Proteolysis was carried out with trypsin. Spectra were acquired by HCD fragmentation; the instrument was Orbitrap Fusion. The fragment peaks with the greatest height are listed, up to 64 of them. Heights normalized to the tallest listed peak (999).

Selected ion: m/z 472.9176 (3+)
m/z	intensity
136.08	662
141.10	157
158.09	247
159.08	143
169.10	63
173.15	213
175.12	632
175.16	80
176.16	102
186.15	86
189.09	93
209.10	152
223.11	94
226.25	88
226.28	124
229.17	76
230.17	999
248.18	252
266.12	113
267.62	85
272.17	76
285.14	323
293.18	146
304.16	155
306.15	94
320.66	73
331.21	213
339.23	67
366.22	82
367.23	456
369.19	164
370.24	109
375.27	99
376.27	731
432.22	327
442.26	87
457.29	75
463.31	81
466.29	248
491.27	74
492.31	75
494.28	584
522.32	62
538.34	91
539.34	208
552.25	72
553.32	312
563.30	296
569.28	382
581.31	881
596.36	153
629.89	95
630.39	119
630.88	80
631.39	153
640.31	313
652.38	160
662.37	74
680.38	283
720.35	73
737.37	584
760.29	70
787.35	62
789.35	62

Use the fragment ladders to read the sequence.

Precursor m/z 472.9176 at 3+ works out to 1415.731 Da neutral mass.

y ladder, read from the C-terminal end, beginning with water plus a proton (19.018):
y1 175.12: +156.10 = R
y2 304.16: +129.04 = E
y3 432.22: +128.06 = Q
y4 569.28: +137.06 = H
y5 640.31: +71.03 = A
y6 737.37: +97.06 = P
From: last y ion; to: whole peptide (MH+); difference: 679.37 = an unresolved gap

Reading from the N-terminal end, the b series starts at a proton (1.007):
b1 331.21: +330.20 = T with the terminal +229.16
b2 494.28: +163.07 = Y
b3 581.31: +87.03 = S
b4 680.38: +99.07 = V

The matched sequence, (tmt)-TYSVPAHQER, has a theoretical mass of 1415.736 Da.

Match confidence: high
Marked peaks:
- 175.12: y1 +R
- 304.16: y2 +E
- 432.22: y3 +Q
- 569.28: y4 +H
- 285.14: y4++
- 640.31: y5 +A
- 320.66: y5++
- 737.37: y6 +P
- 369.19: y6++
- 331.21: b1 +(tmt)-T
- 494.28: b2 +Y
- 581.31: b3 +S
- 680.38: b4 +V
- 158.09: y1-NH3
- 552.25: y4-NH3
- 720.35: y6-NH3
- 563.30: b3-H2O
- 662.37: b4-H2O
- 466.29: a2
- 553.32: a3
- 652.38: a4
- 141.10: internal-PA-CO
- 169.10: internal-PA
- 209.10: internal-AH
- 266.12: internal-HQ
- 306.15: internal-PAH
- 136.08: immonium Y
- 230.17: tag ion